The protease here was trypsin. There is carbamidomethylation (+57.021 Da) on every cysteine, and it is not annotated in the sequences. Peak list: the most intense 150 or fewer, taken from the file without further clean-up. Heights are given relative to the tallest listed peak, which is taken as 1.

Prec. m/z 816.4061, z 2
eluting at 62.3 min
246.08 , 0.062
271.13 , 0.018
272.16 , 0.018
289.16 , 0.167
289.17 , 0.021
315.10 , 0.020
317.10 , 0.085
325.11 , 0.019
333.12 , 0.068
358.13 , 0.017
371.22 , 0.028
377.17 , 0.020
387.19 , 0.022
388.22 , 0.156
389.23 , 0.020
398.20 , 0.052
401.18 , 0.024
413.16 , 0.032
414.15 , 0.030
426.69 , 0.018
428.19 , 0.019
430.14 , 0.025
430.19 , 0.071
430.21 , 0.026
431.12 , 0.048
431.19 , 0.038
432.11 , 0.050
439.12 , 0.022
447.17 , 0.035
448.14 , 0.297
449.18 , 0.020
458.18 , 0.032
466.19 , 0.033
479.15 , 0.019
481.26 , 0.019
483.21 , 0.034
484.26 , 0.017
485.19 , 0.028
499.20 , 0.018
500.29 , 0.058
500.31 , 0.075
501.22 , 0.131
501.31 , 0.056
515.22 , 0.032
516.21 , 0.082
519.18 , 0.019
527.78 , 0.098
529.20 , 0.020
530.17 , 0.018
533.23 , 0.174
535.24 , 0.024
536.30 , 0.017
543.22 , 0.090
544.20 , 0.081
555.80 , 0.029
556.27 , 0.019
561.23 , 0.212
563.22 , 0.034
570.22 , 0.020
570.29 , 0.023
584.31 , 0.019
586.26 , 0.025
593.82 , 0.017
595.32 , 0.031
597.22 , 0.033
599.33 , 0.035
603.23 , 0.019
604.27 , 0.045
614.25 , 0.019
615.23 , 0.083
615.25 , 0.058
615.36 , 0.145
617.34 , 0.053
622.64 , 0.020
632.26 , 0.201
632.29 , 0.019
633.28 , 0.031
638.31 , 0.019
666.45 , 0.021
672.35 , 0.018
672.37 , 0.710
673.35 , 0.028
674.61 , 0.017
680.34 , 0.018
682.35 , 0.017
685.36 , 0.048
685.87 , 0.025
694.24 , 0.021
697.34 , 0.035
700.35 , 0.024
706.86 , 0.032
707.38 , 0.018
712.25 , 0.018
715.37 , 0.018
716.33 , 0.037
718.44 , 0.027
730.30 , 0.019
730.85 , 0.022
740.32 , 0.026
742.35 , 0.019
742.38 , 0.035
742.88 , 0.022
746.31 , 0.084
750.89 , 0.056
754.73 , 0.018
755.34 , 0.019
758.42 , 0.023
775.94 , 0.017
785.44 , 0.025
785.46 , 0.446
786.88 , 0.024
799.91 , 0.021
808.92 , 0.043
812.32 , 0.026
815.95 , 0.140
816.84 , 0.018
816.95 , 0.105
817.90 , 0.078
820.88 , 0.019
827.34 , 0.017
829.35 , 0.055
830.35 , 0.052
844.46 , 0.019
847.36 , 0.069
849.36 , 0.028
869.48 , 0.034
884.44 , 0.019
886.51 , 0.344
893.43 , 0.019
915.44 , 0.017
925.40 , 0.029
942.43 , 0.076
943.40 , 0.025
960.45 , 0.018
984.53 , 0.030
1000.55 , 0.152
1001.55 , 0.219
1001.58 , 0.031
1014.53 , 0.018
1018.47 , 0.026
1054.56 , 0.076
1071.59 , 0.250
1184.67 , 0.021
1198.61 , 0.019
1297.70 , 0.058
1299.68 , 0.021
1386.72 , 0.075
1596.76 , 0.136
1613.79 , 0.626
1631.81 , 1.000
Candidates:
- MNSDLANTLGNLVNR | almost certain, 99%
PTMs: none | Calculated monoisotopic mass: 1630.8097 Da | Bonds covered: 12 of 14 | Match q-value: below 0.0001 | Residues the ladder does not order: N11-L12, N14-R15
Peaks accounted for:
272.16,internal TLG
289.16,y2
315.10,b3-H2O
333.12,b3
388.22,y3
430.14,b4-H2O
430.19,internal NSDL
431.12,b4-NH3
431.19,internal NSDL isotope
448.14,b4
527.78,y10-NH3++
533.23,a5
536.30,y10++
543.22,b5-H2O
544.20,b5-NH3
561.23,b5
604.27,a6
614.25,b6-H2O
615.25,b6-NH3
615.36,y5
632.26,b6
672.37,y6
685.36,y13-NH3++
685.87,y13-NH3++ isotope
742.38,y14-NH3++
742.88,y14-NH3++ isotope
746.31,b7
750.89,y14++
785.46,y7
829.35,b8-H2O
830.35,b8-H2O isotope
847.36,b8
869.48,y8-NH3
886.51,y8
942.43,b9-H2O
943.40,b9-NH3
960.45,b9
1000.55,y9
1054.56,y10-NH3
1071.59,y10
1184.67,y11
1299.68,y12
1386.72,y13
1631.81,parent